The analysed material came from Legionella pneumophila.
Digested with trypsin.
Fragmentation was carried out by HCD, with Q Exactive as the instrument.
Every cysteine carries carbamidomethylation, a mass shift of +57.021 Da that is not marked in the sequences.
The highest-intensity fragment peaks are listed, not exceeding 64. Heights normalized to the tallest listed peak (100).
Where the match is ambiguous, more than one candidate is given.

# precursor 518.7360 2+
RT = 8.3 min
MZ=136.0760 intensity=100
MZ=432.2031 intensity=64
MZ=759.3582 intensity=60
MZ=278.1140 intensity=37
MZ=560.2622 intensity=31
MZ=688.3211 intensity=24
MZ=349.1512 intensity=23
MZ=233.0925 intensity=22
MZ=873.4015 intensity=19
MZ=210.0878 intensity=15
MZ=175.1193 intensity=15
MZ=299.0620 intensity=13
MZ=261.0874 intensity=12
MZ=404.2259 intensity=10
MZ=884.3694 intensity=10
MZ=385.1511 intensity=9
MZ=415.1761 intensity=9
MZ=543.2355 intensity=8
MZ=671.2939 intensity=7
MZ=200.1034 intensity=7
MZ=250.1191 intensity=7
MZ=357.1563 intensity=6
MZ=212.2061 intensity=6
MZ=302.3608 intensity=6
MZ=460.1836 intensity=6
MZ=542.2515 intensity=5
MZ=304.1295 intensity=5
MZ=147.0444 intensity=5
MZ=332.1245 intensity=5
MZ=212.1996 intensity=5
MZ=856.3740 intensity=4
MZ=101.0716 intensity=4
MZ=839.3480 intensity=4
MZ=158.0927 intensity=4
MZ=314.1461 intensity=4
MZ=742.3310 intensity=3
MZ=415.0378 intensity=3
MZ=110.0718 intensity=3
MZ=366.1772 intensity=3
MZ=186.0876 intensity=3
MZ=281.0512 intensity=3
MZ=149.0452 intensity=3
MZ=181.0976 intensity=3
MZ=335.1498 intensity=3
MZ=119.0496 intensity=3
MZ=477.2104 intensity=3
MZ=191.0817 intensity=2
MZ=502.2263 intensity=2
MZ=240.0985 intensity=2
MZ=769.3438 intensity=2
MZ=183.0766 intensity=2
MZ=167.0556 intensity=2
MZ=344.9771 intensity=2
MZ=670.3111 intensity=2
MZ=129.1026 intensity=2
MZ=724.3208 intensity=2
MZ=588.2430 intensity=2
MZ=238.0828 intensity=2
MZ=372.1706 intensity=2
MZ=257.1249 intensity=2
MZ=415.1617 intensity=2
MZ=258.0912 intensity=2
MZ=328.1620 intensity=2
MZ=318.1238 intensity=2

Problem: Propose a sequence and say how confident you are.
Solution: YNAQQPCR (0.99)

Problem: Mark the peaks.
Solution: immonium Q 101.0716 | immonium Y 136.0760 | y1-NH3+ 158.0927 | y1+ 175.1193 | int(NA) 186.0876 | int(AQ) 200.1034 | a2+ 250.1191 | int(QQ) 257.1249 | int(PC) 258.0912 | b2-NH3+ 261.0874 | b2+ 278.1140 | int(NAQ) 314.1461 | y2-NH3+ 318.1238 | int(AQQ) 328.1620 | b3-NH3+ 332.1245 | y2+ 335.1498 | b3+ 349.1512 | y3-NH3+ 415.1761 | y3+ 432.2031 | b4-NH3+ 460.1836 | b4+ 477.2104 | y4-H2O+ 542.2515 | y4-NH3+ 543.2355 | y4+ 560.2622 | b5-NH3+ 588.2430 | y5-NH3+ 671.2939 | y5+ 688.3211 | y6-NH3+ 742.3310 | y6+ 759.3582 | y7-NH3+ 856.3740 | y7+ 873.4015

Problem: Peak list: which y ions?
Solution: y1, y2, y3, y4, y5, y6 and y7.